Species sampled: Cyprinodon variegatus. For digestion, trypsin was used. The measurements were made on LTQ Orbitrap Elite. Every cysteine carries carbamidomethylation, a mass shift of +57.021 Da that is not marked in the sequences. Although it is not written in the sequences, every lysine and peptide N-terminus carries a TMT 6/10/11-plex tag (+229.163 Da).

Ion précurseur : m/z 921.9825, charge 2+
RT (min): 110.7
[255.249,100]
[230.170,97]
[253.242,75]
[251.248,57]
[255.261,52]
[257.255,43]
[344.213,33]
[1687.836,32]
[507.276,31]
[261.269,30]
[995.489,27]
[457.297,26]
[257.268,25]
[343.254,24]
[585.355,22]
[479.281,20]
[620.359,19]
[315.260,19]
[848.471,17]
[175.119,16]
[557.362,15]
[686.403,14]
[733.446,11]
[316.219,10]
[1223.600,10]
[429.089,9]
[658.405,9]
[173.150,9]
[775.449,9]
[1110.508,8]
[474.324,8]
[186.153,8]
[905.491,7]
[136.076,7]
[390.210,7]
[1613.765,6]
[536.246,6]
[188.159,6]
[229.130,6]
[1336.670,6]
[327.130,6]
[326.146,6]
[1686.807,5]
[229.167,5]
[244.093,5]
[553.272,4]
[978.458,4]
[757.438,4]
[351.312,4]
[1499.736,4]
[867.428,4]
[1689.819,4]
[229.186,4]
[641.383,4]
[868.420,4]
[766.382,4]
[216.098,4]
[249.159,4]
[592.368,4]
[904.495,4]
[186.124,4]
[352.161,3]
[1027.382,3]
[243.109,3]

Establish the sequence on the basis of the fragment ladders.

The precursor's neutral mass is 1841.950 Da, given m/z 921.9825 and charge 2+.

y series read C-terminus first; origin at water plus a proton (19.018):
y1 175.119: +156.101 = R
y(n) 390.210: +215.091 = maybe N + T, or Q + S; order not shown
y(n) 553.272: +163.062 = Y
y(n) 766.382: +213.110 = maybe G + R, or N + V; order not shown
y(n) 867.428: +101.046 = T
y(n) 995.489: +128.061 = Q
y(n) 1110.508: +115.019 = D
y(n) 1223.600: +113.092 = L/I
y(n) 1499.736: +276.136 = maybe L/I + Y; order not shown
From the final y ion to the full peptide (MH+): 343.22 = N with the terminal +229.16

For the b series, read from the N-terminus and start from a proton (1.007):
b1 344.213: +343.206 = N with the terminal +229.16
b2 507.276: +163.063 = Y
b3 620.359: +113.083 = L/I
b4 733.446: +113.087 = L/I
b5 848.471: +115.025 = D

Together the steps give NYLLDQT<213.110>Y<215.091>R, with each open stretch written as its mass. L is written for L/I.

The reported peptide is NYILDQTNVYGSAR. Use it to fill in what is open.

- NV: calculated 213.111, observed 213.110
- GSA: calculated 215.091, observed 215.091
The whole peptide comes to 1841.947 Da, against 1841.950 measured.

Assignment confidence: very high
Peak labels:
- 136.076: immonium Y
- 175.119: y1
- 216.098: internal-GSA
- 229.130: y2-NH3
- 230.170: intact tag
- 316.219: a1
- 344.213: b1
- 390.210: y4
- 479.281: a2
- 507.276: b2
- 536.246: y5-NH3
- 553.272: y5
- 592.368: a3
- 620.359: b3
- 733.446: b4
- 766.382: y7
- 848.471: b5
- 867.428: y8
- 978.458: y9-NH3
- 995.489: y9
- 1110.508: y10
- 1223.600: y11
- 1499.736: y13